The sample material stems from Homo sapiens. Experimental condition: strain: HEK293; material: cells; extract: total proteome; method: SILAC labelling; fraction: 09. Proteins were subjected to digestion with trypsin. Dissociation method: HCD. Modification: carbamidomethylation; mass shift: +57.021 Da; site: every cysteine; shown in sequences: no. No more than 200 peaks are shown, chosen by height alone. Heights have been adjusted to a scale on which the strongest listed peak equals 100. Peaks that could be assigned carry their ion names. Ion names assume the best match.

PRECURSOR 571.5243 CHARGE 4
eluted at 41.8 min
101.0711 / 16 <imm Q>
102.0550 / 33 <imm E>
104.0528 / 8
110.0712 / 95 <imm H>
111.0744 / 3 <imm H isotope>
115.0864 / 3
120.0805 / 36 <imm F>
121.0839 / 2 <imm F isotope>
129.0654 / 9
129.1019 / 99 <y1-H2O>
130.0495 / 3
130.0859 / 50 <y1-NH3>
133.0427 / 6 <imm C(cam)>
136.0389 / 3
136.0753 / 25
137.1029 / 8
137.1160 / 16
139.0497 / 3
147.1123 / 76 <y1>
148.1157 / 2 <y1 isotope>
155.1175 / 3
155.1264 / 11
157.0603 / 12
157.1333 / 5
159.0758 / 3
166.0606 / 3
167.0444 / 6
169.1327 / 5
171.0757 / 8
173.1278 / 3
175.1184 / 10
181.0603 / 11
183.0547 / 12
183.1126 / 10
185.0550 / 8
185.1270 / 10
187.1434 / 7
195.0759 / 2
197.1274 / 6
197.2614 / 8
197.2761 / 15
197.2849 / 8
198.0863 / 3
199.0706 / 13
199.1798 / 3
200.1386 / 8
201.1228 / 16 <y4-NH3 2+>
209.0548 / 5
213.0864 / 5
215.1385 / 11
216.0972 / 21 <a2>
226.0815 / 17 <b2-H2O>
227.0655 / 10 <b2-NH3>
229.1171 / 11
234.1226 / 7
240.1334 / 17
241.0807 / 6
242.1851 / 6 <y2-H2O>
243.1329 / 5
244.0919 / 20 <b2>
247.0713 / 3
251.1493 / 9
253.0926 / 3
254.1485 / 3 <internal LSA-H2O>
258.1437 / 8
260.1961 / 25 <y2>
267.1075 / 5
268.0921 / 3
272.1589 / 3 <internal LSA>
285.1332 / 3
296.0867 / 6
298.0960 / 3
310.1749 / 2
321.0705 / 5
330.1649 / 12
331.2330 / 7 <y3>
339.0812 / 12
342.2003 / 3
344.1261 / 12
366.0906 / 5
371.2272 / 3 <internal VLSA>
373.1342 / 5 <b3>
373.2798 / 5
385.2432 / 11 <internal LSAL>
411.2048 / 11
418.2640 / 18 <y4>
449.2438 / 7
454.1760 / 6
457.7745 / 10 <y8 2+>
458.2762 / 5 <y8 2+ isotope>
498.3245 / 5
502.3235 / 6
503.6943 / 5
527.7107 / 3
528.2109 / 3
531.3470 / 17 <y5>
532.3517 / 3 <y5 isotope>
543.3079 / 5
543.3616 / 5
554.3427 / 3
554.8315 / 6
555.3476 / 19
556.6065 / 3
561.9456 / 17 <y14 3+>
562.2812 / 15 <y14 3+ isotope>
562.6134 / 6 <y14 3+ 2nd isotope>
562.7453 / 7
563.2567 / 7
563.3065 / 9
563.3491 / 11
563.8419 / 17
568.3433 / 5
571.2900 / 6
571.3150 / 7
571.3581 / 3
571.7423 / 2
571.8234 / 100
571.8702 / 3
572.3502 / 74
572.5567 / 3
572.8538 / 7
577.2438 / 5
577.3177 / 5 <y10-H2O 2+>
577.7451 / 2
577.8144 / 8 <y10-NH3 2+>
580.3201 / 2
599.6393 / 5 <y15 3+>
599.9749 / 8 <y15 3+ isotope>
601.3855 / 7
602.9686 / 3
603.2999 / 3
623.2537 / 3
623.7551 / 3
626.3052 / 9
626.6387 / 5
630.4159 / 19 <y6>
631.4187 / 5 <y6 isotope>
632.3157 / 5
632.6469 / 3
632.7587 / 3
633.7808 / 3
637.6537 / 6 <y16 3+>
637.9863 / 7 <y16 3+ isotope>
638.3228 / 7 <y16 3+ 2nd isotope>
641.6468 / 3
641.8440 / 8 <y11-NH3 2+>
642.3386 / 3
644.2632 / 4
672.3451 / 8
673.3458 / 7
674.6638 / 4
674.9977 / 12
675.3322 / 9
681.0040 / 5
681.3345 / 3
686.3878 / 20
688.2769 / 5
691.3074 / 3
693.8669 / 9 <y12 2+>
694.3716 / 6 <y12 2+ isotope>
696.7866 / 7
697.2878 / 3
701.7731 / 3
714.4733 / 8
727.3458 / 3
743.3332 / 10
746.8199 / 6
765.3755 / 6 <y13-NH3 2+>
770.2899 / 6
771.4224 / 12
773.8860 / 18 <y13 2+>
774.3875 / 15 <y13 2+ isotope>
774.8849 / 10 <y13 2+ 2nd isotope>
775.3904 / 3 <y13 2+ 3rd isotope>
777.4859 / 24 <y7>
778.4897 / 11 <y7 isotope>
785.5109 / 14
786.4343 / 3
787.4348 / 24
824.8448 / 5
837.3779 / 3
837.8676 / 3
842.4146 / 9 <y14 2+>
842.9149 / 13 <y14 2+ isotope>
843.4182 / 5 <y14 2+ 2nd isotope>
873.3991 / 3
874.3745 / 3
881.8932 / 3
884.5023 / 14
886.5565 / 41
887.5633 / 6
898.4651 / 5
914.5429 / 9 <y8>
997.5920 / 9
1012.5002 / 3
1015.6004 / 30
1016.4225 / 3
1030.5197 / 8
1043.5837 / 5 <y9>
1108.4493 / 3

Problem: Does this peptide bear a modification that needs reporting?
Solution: No reportable modification.

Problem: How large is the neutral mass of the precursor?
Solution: Neutral mass: 2282.068 Da; formula: (m/z − 1.00728) × 4.

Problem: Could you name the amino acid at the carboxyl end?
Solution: Residue: lysine (K).

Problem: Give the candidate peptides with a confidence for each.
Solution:
* NEENLHCSQQEHFVLSALK 99%

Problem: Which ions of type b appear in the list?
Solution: b2 and b3.

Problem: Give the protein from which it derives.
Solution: N-acetyltransferase ESCO2 (ESCO2, Q56NI9), residues 43 to 61.

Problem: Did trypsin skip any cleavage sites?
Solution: None present.

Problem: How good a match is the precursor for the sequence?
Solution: m/z calculated: 571.5260. Resulting error: -3.0 ppm.